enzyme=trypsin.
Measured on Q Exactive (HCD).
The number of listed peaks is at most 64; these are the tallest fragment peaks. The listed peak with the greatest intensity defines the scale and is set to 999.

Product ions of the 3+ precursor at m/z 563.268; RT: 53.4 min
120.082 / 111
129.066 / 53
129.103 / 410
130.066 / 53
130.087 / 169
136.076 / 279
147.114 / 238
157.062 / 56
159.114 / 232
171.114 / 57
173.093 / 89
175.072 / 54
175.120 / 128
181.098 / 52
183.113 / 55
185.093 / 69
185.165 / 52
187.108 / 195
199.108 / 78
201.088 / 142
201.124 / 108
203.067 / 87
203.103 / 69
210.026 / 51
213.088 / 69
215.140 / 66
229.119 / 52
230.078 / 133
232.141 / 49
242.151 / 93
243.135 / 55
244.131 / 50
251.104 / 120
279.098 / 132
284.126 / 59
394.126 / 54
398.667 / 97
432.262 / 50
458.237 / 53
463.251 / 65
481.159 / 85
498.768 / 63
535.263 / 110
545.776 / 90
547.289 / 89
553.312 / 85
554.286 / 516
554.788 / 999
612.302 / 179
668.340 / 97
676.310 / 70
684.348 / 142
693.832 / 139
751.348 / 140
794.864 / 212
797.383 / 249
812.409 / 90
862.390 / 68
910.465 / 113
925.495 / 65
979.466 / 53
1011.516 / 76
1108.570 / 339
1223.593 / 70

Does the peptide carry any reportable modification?
No, none to report.

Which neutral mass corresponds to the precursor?
The expression (m/z − 1.00728) × 3 evaluates to 1686.782 Da.

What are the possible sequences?
VSDYDPTIEDSYRK (high)

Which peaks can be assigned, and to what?
y9++ 554.788, y1-H2O+ 129.103, y9+ 1108.570, immonium Y 136.076, y6+ 797.383, y1+ 147.114, a2+ 159.114, y13++ 794.864, b2+ 187.108, y10++ 612.302, y1-NH3+ 130.087, y12++ 751.348, y11++ 693.832, internal-DY 279.098, internal-SY 251.104, y7+ 910.465, y5+ 668.340, internal-SD 203.067, internal-SDYD 481.159, y4+ 553.312, internal-PT 199.108, y8+ 1011.516, y10+ 1223.593, internal-DP 213.088, internal-DP-CO 185.093, internal-TI 215.140, b3-H2O+ 284.126, internal-PT-CO 171.114, internal-IE 243.135, internal-SD-CO 175.072, internal-DYD 394.126, internal-PT-H2O 181.098

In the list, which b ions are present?
b2.

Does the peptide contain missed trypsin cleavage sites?
No cut occurred after R13, so the count is 1.

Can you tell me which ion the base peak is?
m/z 554.788 = y9++; the last 9 residues (PTIEDSYRK), charge 2+.

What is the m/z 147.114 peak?
That peak, m/z 147.114, is y1+: the last residue (K), charge 1+.